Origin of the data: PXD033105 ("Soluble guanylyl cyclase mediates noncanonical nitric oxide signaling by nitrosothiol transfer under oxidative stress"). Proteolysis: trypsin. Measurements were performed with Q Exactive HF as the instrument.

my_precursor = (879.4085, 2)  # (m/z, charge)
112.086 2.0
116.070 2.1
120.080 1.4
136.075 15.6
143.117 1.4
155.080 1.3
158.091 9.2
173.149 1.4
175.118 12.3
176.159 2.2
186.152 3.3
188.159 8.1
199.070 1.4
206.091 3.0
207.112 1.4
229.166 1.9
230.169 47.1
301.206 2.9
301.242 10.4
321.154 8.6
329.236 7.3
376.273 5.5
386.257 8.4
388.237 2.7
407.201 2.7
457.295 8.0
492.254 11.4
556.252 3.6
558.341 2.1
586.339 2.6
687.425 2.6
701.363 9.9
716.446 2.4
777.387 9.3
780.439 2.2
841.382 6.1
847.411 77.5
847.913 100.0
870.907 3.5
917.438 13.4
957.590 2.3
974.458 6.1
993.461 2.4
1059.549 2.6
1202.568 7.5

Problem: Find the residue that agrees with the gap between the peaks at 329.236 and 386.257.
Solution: Measured gap 57.021 versus residue mass 57.021: a match to glycine (G).

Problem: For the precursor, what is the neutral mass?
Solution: 1756.802 Da, from (m/z − 1.00728) × 2.

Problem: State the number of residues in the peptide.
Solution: A total of 14 residues.

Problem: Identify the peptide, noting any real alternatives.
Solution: [+229.1629]-VGAEDTDGIDM[+15.9949]AYR
Certainty: secure

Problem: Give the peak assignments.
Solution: 847.913 -> prec-CH4SO^2+ isotope, 847.411 -> prec-CH4SO^2+, 230.169 -> tag ion, 136.075 -> immonium Y, 917.438 -> b7, 175.118 -> y1, 492.254 -> y4-CH4SO, 301.242 -> a1, 701.363 -> b5, 777.387 -> y7-CH4SO, 158.091 -> y1-NH3, 321.154 -> y2-NH3, 386.257 -> b2, 457.295 -> b3, 1202.568 -> b10, 329.236 -> b1, 841.382 -> y7, 974.458 -> b8, 556.252 -> y4, 586.339 -> b4, 993.461 -> y9-CH4SO, 558.341 -> a4, 112.086 -> immonium R-NH3

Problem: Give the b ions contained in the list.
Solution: b1, b2, b3, b4, b5, b7, b8 and b10.

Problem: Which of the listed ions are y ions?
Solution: y1, y4 and y7.

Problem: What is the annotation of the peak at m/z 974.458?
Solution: The ion observed at m/z 974.458 is b8. It represents the first 8 residues (VGAEDTDG), charge 1+.

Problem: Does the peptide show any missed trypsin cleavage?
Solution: No missed sites.